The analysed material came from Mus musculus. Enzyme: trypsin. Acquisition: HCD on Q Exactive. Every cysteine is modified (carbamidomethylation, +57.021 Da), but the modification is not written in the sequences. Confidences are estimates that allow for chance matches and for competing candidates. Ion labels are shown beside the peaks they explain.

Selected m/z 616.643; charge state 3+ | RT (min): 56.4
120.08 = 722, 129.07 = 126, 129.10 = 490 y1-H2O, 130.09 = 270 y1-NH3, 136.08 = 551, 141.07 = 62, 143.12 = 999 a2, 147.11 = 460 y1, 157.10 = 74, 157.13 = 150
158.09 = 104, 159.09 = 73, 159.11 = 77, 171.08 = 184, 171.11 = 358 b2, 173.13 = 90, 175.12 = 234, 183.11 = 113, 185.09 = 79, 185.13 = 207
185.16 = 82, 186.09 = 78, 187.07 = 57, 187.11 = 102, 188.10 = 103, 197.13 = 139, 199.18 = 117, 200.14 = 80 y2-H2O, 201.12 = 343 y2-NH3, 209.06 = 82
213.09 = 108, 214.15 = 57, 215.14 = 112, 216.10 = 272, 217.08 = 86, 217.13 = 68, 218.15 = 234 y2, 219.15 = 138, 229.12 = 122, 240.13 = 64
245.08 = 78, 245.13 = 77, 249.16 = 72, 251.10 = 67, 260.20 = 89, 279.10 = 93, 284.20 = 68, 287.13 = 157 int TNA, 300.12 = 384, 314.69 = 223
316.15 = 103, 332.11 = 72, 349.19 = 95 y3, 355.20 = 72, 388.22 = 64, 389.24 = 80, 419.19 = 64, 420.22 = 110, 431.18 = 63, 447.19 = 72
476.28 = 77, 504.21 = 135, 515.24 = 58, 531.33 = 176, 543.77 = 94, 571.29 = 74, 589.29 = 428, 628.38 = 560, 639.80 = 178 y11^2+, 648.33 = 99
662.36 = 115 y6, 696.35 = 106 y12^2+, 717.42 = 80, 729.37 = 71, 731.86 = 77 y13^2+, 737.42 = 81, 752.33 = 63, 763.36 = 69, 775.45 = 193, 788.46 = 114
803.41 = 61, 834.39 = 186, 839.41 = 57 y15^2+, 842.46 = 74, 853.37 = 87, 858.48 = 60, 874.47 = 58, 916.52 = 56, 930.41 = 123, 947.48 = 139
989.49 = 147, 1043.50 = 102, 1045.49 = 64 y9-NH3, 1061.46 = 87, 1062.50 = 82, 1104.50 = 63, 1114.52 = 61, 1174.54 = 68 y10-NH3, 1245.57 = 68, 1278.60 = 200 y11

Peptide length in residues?
Residues: 17.

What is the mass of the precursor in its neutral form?
1846.907 Da. Working: subtract the proton mass 1.00728 from the m/z, then multiply by 3.

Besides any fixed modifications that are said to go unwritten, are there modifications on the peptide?
No.

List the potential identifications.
{"GITNALSEEDREALMAK": "high"}

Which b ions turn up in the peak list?
b2.

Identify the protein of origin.
Bifunctional glutamate/proline--tRNA ligase (Eprs1, Q8CGC7), residues 1310 to 1326.

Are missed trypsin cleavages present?
1 found, after R11.

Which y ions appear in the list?
y1, y2, y3, y6, y11, y12, y13 and y15.